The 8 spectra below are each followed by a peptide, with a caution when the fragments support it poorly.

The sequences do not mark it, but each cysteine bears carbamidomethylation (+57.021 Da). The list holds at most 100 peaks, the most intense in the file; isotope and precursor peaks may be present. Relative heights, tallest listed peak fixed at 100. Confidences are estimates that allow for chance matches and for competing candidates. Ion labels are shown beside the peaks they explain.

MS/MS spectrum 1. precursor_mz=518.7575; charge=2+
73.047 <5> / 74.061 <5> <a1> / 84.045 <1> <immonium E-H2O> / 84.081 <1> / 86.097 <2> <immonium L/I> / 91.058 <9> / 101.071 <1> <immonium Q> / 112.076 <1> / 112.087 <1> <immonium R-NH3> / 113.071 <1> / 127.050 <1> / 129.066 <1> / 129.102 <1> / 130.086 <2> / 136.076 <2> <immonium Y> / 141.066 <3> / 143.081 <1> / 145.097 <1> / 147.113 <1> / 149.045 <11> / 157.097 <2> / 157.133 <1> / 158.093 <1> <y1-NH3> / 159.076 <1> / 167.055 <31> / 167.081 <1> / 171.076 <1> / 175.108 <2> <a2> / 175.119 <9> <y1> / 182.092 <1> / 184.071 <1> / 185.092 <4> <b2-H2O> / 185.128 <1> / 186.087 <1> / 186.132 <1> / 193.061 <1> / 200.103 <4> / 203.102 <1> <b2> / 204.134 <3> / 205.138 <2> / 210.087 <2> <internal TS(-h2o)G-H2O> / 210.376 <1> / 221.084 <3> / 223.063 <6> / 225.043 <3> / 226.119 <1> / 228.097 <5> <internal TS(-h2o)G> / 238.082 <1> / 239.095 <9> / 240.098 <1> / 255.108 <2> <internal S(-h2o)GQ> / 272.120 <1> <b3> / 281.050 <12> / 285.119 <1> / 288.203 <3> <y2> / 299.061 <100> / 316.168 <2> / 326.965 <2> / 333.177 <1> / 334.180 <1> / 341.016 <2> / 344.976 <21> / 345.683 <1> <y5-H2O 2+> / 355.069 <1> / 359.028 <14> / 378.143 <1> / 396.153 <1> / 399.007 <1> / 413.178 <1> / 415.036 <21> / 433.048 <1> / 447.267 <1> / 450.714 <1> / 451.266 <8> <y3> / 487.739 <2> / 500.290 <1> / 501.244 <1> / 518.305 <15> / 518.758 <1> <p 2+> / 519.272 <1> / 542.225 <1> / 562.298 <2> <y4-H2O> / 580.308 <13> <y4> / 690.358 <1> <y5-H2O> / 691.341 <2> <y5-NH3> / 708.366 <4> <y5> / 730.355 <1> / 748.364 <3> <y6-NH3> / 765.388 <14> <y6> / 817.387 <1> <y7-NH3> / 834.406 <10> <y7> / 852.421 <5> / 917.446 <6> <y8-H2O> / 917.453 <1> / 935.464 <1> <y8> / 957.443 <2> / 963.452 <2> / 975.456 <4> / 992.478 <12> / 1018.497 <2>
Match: TTS(-h2o)GQEYIR - 0.70; alternatively TT(-h2o)SGQEYIR - 0.20
Localization is not certain.

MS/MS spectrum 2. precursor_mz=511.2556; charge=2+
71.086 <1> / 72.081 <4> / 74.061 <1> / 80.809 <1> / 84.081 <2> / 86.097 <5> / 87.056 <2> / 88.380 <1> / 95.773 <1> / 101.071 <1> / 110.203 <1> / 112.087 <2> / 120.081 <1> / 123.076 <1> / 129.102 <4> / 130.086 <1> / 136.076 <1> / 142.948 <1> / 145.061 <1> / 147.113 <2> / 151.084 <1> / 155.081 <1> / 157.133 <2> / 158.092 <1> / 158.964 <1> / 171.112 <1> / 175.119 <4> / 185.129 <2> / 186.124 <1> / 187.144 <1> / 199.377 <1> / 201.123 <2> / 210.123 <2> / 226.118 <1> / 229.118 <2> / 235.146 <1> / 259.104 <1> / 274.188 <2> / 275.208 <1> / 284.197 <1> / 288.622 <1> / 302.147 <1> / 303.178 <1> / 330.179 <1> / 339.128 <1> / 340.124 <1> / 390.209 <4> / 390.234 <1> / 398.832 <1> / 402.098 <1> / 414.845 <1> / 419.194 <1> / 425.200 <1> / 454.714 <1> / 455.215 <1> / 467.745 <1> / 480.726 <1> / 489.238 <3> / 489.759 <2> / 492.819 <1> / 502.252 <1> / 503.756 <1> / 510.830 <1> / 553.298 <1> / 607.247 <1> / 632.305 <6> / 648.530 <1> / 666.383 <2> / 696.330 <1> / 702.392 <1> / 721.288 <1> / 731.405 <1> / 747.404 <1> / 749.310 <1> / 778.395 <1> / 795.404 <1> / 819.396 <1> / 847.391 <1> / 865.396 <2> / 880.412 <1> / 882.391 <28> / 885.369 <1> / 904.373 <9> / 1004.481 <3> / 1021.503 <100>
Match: unassigned

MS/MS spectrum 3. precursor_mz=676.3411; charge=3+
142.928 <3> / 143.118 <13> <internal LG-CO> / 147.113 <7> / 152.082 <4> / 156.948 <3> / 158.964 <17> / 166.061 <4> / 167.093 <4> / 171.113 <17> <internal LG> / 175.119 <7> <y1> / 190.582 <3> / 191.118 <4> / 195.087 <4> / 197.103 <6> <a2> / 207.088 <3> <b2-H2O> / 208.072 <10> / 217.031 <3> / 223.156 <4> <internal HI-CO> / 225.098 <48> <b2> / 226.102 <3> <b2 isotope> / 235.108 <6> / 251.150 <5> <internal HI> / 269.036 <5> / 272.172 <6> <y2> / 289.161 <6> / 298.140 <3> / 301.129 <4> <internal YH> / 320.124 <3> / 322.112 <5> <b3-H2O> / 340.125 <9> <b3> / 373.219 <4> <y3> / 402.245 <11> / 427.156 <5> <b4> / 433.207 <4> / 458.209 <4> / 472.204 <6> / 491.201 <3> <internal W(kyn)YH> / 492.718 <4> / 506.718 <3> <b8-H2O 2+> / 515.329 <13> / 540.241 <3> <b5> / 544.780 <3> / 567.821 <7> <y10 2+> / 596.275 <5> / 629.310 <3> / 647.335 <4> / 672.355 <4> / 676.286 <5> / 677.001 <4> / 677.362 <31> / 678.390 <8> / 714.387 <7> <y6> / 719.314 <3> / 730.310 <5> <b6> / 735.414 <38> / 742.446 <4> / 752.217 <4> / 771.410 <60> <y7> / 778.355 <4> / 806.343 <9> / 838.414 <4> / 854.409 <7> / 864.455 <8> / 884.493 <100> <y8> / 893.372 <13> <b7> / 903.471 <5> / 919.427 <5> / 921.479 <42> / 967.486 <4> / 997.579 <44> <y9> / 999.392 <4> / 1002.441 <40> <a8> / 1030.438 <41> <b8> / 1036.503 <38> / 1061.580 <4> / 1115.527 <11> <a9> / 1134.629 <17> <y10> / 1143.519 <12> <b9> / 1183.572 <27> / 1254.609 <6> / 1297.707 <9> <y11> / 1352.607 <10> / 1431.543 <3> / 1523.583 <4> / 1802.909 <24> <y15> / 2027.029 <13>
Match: SHDSLW(kyn)YHILGNQVTPR - 0.90
Calculated mass: 2026.0021 Da | Matched intensity: 55% | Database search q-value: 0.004 | Order not shown by the fragments: S1-H2, N12-V14

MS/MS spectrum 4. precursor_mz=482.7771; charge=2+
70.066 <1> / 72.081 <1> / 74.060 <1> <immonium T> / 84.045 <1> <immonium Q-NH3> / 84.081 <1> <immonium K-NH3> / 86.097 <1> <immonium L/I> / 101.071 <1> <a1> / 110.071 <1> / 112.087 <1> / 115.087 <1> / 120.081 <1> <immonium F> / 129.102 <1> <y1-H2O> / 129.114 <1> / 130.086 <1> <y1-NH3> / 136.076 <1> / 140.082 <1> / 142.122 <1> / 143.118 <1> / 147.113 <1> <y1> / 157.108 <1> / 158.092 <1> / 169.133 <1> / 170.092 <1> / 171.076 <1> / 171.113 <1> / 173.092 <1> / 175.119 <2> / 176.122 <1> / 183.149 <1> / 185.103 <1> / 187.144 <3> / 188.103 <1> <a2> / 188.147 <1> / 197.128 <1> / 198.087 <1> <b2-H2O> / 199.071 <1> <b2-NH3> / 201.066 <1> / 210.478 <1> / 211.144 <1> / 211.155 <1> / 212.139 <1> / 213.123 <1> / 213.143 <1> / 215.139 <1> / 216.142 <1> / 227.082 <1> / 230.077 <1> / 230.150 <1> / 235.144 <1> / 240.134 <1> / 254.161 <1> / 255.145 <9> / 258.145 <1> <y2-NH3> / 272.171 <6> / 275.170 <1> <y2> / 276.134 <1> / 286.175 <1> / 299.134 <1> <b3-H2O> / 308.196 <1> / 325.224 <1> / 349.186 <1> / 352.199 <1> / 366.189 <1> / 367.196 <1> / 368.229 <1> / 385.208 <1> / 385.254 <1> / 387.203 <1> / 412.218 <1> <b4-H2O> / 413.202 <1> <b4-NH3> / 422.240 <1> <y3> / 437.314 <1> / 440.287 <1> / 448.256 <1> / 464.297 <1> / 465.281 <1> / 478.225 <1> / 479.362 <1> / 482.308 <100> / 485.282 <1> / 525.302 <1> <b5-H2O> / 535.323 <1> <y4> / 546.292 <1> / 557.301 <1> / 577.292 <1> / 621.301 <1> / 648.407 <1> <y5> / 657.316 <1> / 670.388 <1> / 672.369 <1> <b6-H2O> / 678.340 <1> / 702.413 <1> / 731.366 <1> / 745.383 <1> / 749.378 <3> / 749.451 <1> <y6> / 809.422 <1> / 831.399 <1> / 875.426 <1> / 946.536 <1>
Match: QSTILFQK - 0.90
Calculated mass: 963.5389 Da | Matched intensity: 4% | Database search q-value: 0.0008 | Order not shown by the fragments: Q1-S2

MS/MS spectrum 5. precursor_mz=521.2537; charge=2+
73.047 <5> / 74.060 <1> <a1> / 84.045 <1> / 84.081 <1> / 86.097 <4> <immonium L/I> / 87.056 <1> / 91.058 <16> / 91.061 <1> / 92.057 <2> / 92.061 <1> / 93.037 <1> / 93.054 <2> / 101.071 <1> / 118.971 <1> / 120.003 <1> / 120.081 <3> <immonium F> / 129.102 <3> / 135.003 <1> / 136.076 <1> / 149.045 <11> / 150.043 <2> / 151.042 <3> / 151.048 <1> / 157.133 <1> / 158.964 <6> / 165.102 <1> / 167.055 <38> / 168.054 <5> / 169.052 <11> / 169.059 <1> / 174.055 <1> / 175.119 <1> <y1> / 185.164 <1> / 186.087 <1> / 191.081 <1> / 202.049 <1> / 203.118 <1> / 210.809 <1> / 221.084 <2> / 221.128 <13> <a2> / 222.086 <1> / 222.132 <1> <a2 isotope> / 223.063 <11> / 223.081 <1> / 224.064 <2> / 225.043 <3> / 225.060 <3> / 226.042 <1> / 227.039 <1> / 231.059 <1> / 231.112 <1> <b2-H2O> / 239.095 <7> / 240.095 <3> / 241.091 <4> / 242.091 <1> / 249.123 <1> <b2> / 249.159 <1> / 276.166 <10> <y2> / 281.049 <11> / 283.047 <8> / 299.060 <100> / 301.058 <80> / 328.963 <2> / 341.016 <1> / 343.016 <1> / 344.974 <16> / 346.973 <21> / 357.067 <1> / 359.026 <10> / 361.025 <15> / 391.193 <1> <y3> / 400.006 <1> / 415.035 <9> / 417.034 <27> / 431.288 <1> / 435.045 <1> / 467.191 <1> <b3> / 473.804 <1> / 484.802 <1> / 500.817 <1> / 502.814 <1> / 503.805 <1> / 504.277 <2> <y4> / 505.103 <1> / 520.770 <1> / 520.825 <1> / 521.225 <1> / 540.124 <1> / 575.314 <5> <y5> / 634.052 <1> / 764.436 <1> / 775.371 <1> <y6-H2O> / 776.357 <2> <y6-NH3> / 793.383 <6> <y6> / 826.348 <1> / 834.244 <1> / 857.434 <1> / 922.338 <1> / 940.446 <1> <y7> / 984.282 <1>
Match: TFW(diox)ALDTR - 0.40

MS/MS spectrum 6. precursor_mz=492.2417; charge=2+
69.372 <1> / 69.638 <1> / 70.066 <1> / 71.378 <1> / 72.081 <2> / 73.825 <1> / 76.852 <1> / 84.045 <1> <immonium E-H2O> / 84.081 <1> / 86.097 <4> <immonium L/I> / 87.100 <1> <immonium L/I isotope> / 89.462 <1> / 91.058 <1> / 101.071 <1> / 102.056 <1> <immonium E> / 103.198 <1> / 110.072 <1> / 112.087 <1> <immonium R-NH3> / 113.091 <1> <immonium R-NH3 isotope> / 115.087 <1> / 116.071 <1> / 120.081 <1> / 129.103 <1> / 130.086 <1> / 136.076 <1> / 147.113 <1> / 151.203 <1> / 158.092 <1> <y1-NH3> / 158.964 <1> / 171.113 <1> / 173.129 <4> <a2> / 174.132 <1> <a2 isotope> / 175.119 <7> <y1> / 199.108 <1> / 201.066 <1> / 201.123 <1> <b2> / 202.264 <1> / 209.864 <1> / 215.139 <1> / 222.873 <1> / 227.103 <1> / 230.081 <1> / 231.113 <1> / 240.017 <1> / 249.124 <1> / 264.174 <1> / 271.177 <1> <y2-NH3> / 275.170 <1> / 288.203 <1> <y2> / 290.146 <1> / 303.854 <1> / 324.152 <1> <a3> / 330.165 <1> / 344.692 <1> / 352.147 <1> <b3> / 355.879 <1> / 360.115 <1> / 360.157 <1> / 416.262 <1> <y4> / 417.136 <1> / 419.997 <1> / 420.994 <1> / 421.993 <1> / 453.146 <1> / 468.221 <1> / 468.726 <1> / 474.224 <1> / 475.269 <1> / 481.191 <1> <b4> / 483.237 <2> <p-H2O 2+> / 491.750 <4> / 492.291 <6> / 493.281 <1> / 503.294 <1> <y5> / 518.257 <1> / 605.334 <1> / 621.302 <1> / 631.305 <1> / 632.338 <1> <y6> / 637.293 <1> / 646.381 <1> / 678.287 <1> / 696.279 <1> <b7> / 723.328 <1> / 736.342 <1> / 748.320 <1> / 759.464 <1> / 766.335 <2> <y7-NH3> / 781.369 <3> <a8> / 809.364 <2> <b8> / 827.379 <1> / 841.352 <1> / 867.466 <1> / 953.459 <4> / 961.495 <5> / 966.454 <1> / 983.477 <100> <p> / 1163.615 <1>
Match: SLEESGALR + a sodium ion in place of a proton (+21.982 Da) (site open) - 0.40

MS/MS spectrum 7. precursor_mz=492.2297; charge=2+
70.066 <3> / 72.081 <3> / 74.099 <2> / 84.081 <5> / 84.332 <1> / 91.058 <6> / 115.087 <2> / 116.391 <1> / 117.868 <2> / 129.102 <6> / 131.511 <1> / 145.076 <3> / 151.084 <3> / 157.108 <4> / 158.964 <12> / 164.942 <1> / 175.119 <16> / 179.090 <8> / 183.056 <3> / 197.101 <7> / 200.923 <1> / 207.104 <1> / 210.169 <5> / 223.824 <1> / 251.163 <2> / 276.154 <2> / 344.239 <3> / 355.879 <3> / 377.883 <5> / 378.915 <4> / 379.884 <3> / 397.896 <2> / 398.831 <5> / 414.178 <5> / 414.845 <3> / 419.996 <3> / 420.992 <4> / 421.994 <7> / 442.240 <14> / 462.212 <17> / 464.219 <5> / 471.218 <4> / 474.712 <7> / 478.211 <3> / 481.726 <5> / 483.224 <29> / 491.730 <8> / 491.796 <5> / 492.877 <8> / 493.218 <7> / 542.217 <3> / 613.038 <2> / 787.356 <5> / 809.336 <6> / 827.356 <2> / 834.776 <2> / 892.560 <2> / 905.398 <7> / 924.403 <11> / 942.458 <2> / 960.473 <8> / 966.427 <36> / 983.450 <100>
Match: unassigned

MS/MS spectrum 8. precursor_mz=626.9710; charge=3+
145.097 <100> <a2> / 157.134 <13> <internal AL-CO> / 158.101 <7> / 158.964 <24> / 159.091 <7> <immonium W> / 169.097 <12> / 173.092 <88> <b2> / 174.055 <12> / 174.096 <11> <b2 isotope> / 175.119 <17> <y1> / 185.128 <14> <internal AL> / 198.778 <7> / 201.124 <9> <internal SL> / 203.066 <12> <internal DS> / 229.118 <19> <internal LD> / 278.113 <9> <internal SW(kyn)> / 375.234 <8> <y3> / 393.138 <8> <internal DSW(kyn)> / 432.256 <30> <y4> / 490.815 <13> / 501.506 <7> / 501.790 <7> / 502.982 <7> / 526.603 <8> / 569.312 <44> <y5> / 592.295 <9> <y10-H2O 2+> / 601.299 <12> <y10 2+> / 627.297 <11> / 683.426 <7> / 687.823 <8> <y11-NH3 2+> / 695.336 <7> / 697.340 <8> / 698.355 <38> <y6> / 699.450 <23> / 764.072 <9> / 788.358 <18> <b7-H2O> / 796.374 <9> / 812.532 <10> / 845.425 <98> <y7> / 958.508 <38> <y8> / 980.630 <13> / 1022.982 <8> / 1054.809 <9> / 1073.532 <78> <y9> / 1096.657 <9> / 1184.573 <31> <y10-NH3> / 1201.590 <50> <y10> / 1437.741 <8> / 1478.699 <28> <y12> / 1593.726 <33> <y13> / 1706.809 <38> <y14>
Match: TALDSW(kyn)QDIFEHGSLR - 0.85
Calculated mass: 1877.8908 Da | Matched intensity: 79% | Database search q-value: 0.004 | Order not shown by the fragments: T1-A2, S5-W6, S14-L15

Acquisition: The origin of the sample is Nitrososphaera viennensis EN76. Protease: trypsin. The instrument used was Q Exactive HF. The software merged each recognised isotope cluster into one peak at charge 1.